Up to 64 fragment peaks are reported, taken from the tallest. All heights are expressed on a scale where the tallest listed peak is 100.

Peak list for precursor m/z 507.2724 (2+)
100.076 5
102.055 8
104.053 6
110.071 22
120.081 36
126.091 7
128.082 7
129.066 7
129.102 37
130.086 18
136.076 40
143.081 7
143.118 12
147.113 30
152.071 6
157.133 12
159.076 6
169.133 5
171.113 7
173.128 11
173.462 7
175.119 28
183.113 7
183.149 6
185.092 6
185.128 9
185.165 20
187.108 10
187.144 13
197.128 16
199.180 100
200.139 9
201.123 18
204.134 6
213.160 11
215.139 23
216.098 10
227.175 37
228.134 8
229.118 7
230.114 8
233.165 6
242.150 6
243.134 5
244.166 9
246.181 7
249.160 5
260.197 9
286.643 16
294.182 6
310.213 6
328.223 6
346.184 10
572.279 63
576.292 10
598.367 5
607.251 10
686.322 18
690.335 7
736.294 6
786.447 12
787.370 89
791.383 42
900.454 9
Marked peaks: 102.06 Imm-E; 175.12 y1; 199.18 a2; 227.18 b2; 286.64 y5++; 310.21 b3-H2O; 328.22 b3; 346.18 y3; 572.28 y5; 686.32 y6; 787.37 y7; 900.45 y8
Plausible peptides:
1. IITNPEGNR: 99%
Elemental formula: C42H72N14O15
Calculated mass: 1012.5302 Da
Precursor mass error: +0.1 ppm
Bond coverage: 6 of 8
Precursor neutral mass: 1012.530 Da
Order not fixed by the main ion series: P5-E6, G7-N8

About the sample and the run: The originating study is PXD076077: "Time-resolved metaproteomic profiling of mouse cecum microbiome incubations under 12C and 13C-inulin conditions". The digestion used trypsin. Instrument = Orbitrap Fusion; fragmentation = HCD.